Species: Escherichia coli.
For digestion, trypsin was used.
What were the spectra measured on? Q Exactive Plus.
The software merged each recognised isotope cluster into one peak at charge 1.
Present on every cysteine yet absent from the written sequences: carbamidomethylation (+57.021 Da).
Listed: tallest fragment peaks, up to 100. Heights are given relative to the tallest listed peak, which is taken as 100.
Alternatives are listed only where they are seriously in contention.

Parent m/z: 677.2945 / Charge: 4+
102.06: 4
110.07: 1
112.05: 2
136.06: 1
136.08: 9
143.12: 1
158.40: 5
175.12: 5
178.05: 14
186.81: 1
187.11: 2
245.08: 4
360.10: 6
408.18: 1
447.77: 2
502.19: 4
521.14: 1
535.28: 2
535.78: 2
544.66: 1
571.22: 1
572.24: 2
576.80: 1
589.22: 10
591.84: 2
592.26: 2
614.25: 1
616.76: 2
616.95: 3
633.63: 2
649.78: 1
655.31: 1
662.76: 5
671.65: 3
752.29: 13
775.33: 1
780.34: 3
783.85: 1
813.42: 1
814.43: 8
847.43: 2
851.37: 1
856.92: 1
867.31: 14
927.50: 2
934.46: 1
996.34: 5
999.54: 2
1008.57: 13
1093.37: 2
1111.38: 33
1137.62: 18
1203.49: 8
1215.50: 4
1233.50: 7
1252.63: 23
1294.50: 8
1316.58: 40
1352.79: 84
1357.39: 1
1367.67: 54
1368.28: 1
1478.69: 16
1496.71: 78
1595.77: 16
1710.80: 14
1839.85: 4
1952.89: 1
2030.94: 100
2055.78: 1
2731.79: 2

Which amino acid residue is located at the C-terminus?
Arginine (R).

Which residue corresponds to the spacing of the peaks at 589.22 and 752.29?
The two peaks differ by 163.07; this matches tyrosine (Y), residue mass 163.06.

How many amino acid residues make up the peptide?
Residue count: 23.

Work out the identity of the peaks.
{"175.12": "y1 +R", "1008.57": "y9", "1137.62": "y10 +E", "1252.63": "y11 +D", "1367.67": "y12 +D", "1496.71": "y13 +E", "1595.77": "y14 +V", "1710.80": "y15 +D", "1839.85": "y16 +E", "502.19": "b4", "589.22": "b5 +S", "752.29": "b6 +Y", "867.31": "b7 +D", "996.34": "b8 +E", "1111.38": "b9 +D", "1478.69": "y13-H2O", "571.22": "b5-H2O", "1093.37": "b9-H2O", "245.08": "internal-DE", "360.10": "internal-DED", "102.06": "imm(E)", "110.07": "imm(H)", "136.08": "imm(Y)"}

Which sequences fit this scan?
RDDDSYDEDVEDDEGVGEVRVHR [99%]

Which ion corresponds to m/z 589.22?
m/z 589.22, ion b5, the first 5 residues (RDDDS), charge 1+.

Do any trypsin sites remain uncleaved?
Yes, 2; the enzyme did not cut after R1 and R20.

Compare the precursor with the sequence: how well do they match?
From the calculated m/z, 677.2932, an error of +1.9 ppm follows.

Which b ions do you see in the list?
b4, b5, b6, b7, b8 and b9.